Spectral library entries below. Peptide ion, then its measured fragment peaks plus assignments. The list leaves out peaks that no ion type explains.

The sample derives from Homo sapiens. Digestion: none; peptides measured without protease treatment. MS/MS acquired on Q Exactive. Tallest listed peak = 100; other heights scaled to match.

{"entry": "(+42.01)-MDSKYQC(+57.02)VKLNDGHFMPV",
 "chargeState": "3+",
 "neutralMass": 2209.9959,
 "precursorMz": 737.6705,
 "mz": [104.053,110.072,120.081,133.043,136.075,146.063,174.058,215.138,289.084,346.178,376.115,486.198,649.263,667.272,795.328,1157.574,1295.589,1524.657,1581.689,1690.756,1701.727,1707.791,1708.784,1718.756,1837.833,1847.826,1865.818,1979.838,1996.857,2210.980],
 "intensity": [5,19,24,4,8,6,7,100,5,8,3,2,3,4,3,2,2,2,4,42,3,4,5,67,20,4,51,4,43,11],
 "label": ["M immonium","H immonium","F immonium","C(cam) immonium","Y immonium","a1","b1","y2","b2","y3","b3","b4-H2O","b5-H2O","b5","b6","y10","b10","b12","b13","y14-NH3","b14-NH3","y14","y14 isotope","b14","a15","b15-H2O","b15","b16-NH3","b16","p"]}
Reliability: very high

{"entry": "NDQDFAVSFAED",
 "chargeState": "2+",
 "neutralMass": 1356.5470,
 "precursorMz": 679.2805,
 "mz": [101.071,102.055,120.081,134.045,173.092,191.117,201.087,207.112,219.112,230.076,235.107,244.092,245.076,263.085,306.144,316.113,334.124,341.107,348.154,358.135,359.118,391.160,405.213,433.207,435.187,445.170,456.135,473.162,481.193,550.218,568.226,592.233,603.204,620.229,673.255,674.242,691.266,773.308,790.332,859.355,877.364,1006.422],
 "intensity": [6,18,95,21,21,7,77,20,17,9,35,8,100,29,31,11,28,4,10,9,8,5,6,5,21,7,8,21,6,4,12,4,6,9,4,13,23,8,14,38,12,11],
 "label": ["Q immonium","E immonium","F immonium","y1","AE-CO internal","FA-CO internal","AE internal","SF-CO internal","FA internal","b2","SF internal","DQ internal","y2-H2O","y2","SFA internal","y3-H2O","y3","b3-NH3","FAE internal","b3","DQD internal","QDF internal","FAVS internal","DFAV internal","SFAE internal","a4","b4-NH3","b4","y4","y5-H2O","y5","a5","b5-NH3","b5","b6-H2O","b6-NH3","b6","b7-NH3","b7","b8-H2O","b8","b9-H2O"]}
Reliability: very high

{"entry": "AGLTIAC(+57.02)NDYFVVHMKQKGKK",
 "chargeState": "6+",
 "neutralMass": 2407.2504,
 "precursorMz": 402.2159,
 "mz": [110.071,120.081,129.102,130.086,133.043,136.075,147.113,242.149,325.186,343.197,390.107,438.276,461.145,716.474,847.518,984.569,1083.640,1182.713,1329.780,1492.834],
 "intensity": [24,96,54,9,11,99,10,12,34,28,12,15,18,9,18,87,100,86,82,9],
 "label": ["H immonium","F immonium","y1-H2O","y1-NH3","C(cam) immonium","Y immonium","y1","b3","b4-H2O","b4","C(+57.02)ND internal","b5-H2O","AC(+57.02)ND internal","y6","y7","y8","y9","y10","y11","y12"]}
Reliability: very high

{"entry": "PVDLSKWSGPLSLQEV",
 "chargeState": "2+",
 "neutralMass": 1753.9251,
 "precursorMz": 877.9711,
 "mz": [101.072,102.055,118.087,159.092,169.134,197.128,229.118,312.155,357.177,375.187,397.246,425.241,512.270,640.368,785.438,826.443,869.467,913.478,970.495,1180.638,1243.656,1249.652,1267.664,1362.751,1380.755,1508.796,1619.840,1637.847,1754.927],
 "intensity": [35,33,28,60,80,50,39,68,38,24,19,26,23,19,18,27,20,37,28,43,19,43,44,29,31,45,21,47,100],
 "label": ["Q immonium","E immonium","y1","W immonium","a2","b2","y2-H2O","b3","y3-H2O","y3","a4","b4","b5","b6","y7","b7","p-NH3++","b8","b9","b11","y11","b12-H2O","b12","b13-H2O","b13","b14","b15-H2O","b15","p"]}
Reliability: very high

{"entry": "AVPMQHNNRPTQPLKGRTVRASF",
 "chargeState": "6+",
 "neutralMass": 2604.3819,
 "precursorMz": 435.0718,
 "mz": [104.053,110.072,120.081,143.118,153.102,171.113,201.106,201.123,229.100,648.030,779.442,893.496,1021.591,1031.554,1134.676,1231.727,1828.019,1925.049,1942.075,2079.132,2189.179,2207.198,2321.204,2338.231,2418.262,2435.287],
 "intensity": [3,4,5,23,4,6,4,2,1,1,1,2,14,2,6,32,5,5,19,38,43,5,7,38,22,100],
 "label": ["M immonium","H immonium","F immonium","a2","b2-H2O","b2","PM-CO internal","TV internal","PM internal","y17+++","y14++","y8","y9","y18-NH3++","y10","y11","y16","y17-NH3","y17","y18","y19-H2O","y19","y20-NH3","y20","y21-NH3","y21"]}
Reliability: very high